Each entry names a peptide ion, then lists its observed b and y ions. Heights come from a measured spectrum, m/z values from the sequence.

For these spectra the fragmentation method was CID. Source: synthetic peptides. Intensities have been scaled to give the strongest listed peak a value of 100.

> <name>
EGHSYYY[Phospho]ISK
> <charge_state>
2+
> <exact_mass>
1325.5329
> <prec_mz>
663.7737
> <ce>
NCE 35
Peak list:
[234.145,8] = y2
[324.130,9] = b3
[347.229,7] = y3
[411.162,5] = b4
[547.205,2] = b8^2+
[570.742,100] = y8^2+
[574.226,5] = b5
[590.259,16] = y4
[599.252,10] = y9^2+
[737.289,4] = b6
[753.322,27] = y5
[916.385,27] = y6
[980.319,4] = b7
[1003.417,49] = y7
[1093.403,8] = b8
[1180.435,6] = b9
END

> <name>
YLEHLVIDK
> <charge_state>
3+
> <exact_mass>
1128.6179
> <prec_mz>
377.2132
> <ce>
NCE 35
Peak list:
[147.113,6] = y1
[262.140,6] = y2
[272.132,3] = b4^2+
[277.155,14] = b2
[294.192,3] = y5^2+
[328.674,4] = b5^2+
[362.721,18] = y6^2+
[427.243,100] = y7^2+
[474.292,12] = y4
[483.785,56] = y8^2+
[492.263,9] = b8^2+
[543.256,10] = b4
[587.376,7] = y5
[656.340,2] = b5
[724.435,2] = y6
[755.409,3] = b6
END

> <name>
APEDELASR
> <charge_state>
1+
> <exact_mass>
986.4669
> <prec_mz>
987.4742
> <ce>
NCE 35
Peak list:
[333.188,2] = y3
[413.167,1] = b4
[446.272,28] = y4
[542.209,3] = b5
[575.315,100] = y5
[655.293,10] = b6
[690.342,62] = y6
[726.330,6] = b7
[813.362,4] = b8
[819.384,36] = y7
[916.437,8] = y8
END

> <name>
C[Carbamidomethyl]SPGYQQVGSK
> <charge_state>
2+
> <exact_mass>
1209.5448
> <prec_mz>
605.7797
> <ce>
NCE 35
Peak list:
[248.070,9] = b2
[291.166,4] = y3
[345.123,1] = b3
[390.235,2] = y4
[402.144,2] = b4
[482.248,100] = y9^2+
[518.293,3] = y5
[525.764,3] = y10^2+
[565.208,7] = b5
[646.352,7] = y6
[693.266,1] = b6
[809.415,3] = y7
[821.325,2] = b7
[866.437,4] = y8
[920.393,4] = b8
[963.489,43] = y9
[1064.447,2] = b10
END

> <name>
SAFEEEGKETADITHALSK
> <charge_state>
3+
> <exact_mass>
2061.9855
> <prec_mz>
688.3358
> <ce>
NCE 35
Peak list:
[234.145,4] = y2
[278.166,3] = y5^2+
[306.145,6] = b3
[328.690,4] = y6^2+
[347.229,3] = y3
[385.232,7] = y7^2+
[418.266,8] = y4
[435.187,4] = b4
[442.745,11] = y8^2+
[478.264,6] = y9^2+
[504.219,1] = b9^2+
[528.788,7] = y10^2+
[554.743,6] = b10^2+
[555.325,24] = y5
[564.230,6] = b5
[590.262,3] = b11^2+
[593.309,4] = y11^2+
[647.775,30] = b12^2+
[656.373,59] = y6
[657.357,20] = y12^2+
[693.273,4] = b6
[750.294,34] = b7
[754.841,6] = b14^2+
[769.457,18] = y7
[814.910,62] = y15^2+
[823.371,7] = b15^2+
[858.889,18] = b16^2+
[878.389,4] = b8
[879.431,80] = y16^2+
[884.484,30] = y8
[915.431,24] = b17^2+
[952.965,100] = y17^2+
[955.521,13] = y9
[958.947,15] = b18^2+
[1007.432,10] = b9
[1056.568,7] = y10
[1108.479,4] = b10
[1179.516,3] = b11
[1185.611,6] = y11
[1294.543,14] = b12
[1407.627,3] = b13
END

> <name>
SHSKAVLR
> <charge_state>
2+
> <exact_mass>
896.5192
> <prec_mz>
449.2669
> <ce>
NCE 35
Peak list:
[175.119,5] = y1
[225.098,27] = b2
[288.203,2] = y2
[293.705,11] = y5^2+
[312.130,4] = b3
[387.271,4] = y3
[405.751,9] = y7^2+
[440.225,100] = b4
[458.309,7] = y4
[511.262,1] = b5
[586.404,17] = y5
[673.436,44] = y6
[723.415,5] = b7
END

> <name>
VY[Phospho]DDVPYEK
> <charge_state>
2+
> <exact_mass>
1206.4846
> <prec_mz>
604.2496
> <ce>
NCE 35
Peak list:
[276.155,3] = y2
[343.105,22] = b2
[439.219,4] = y3
[458.132,11] = b3
[536.271,100] = y4
[554.715,4] = y8^2+
[573.159,44] = b4
[635.340,22] = y5
[672.228,28] = b5
[750.367,10] = y6
[769.280,1] = b6
[865.394,42] = y7
[932.344,2] = b7
[1061.386,4] = b8
[1108.423,13] = y8
END

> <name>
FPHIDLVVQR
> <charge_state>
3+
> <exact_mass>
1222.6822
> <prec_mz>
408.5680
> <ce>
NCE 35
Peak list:
[175.119,5] = y1
[201.627,14] = y3^2+
[245.128,2] = b2
[251.161,9] = y4^2+
[303.178,27] = y2
[305.653,7] = b5^2+
[307.703,2] = y5^2+
[362.195,7] = b6^2+
[365.216,1] = y6^2+
[382.187,2] = b3
[402.246,100] = y3
[461.263,6] = b8^2+
[490.288,2] = y8^2+
[495.271,1] = b4
[501.314,12] = y4
[525.293,1] = b9^2+
[538.814,11] = y9^2+
[610.298,5] = b5
[614.398,3] = y5
[723.382,26] = b6
[822.451,13] = b7
END

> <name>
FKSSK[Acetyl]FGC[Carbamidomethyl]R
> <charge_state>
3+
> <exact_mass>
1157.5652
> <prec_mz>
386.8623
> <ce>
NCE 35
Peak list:
[175.119,7] = y1
[196.589,3] = y3^2+
[270.123,29] = y4^2+
[276.171,9] = b2
[310.674,91] = b5^2+
[335.150,11] = y2
[355.176,7] = y5^2+
[363.203,2] = b3
[392.171,48] = y3
[398.692,3] = y6^2+
[412.719,3] = b7^2+
[442.208,19] = y7^2+
[450.235,2] = b4
[492.734,1] = b8^2+
[506.256,19] = y8^2+
[539.240,100] = y4
[620.340,25] = b5
[767.409,2] = b6
END